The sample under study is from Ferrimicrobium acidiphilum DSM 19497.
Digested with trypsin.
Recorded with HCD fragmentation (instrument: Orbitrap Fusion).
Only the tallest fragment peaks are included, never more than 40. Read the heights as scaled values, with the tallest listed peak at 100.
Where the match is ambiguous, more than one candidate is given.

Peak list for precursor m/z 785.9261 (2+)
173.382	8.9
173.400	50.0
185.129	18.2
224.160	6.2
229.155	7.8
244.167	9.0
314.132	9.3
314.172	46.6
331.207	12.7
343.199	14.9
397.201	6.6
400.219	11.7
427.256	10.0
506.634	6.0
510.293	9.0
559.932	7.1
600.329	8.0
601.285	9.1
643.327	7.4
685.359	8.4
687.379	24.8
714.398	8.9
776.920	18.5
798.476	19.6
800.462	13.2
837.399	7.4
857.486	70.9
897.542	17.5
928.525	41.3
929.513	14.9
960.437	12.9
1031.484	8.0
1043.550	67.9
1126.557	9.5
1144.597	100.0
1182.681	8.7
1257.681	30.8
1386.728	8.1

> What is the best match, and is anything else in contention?
IAELTDAGLNIEGVR
Confidence in the match: firm

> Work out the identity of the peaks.
185.129,b2
314.172,b3
331.207,y3
427.256,b4
510.293,b5-H2O
643.327,b6
685.359,y13-NH3 2+
687.379,y6
776.920,parent-H2O 2+
800.462,y7
857.486,y8
928.525,y9
1043.550,y10
1144.597,y11
1257.681,y12
1386.728,y13

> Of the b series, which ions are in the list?
b2, b3, b4 and b6.

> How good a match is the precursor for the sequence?
Using the theoretical m/z of 785.9254, one obtains an error of +0.9 ppm.